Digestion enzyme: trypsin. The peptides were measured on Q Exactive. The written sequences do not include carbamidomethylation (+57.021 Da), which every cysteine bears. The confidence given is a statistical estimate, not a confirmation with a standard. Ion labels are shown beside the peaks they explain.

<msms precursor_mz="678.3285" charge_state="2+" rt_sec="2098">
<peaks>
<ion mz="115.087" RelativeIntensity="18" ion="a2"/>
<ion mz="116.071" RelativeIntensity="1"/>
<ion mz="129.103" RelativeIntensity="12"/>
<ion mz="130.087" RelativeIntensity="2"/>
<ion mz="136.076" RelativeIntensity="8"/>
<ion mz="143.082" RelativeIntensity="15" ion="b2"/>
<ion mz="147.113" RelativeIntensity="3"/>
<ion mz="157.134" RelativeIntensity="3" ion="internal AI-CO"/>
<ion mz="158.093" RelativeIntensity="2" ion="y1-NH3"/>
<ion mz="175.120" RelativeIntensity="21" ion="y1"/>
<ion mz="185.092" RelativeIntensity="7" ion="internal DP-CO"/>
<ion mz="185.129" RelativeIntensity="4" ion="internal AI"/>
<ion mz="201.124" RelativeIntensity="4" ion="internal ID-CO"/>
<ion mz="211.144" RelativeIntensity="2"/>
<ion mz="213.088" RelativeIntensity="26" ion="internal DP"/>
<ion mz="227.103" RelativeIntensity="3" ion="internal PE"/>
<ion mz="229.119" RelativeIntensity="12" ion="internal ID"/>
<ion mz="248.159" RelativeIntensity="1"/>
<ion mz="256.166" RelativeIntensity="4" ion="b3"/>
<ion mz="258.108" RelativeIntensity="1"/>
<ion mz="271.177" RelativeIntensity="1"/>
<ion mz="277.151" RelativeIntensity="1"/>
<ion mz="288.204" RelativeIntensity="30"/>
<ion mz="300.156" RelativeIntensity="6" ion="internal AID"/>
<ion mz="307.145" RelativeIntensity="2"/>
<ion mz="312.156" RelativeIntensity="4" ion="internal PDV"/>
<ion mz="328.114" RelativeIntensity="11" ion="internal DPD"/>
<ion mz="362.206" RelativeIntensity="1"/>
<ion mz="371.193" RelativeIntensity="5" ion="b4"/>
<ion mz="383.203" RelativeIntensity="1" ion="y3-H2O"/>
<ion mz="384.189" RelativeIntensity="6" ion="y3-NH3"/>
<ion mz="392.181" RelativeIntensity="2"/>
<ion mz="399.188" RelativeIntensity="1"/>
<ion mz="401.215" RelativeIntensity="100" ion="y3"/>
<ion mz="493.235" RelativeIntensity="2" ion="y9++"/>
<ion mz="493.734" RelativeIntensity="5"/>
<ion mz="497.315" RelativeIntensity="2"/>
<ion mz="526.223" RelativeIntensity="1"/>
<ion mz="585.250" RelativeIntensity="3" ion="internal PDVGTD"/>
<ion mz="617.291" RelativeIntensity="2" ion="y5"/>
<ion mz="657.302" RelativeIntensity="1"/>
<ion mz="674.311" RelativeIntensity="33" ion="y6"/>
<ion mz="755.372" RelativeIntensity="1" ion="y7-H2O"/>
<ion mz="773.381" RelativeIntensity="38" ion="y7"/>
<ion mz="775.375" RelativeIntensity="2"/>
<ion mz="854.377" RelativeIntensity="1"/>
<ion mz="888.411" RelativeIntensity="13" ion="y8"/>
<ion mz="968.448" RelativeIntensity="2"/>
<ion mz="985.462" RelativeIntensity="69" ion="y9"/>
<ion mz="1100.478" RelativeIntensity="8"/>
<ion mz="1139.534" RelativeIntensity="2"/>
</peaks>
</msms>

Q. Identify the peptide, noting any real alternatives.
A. AAIDPDVGTDPER
Certainty: 0.99

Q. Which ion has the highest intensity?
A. It is y3 at m/z 401.215: the last 3 residues (PER), charge 1+.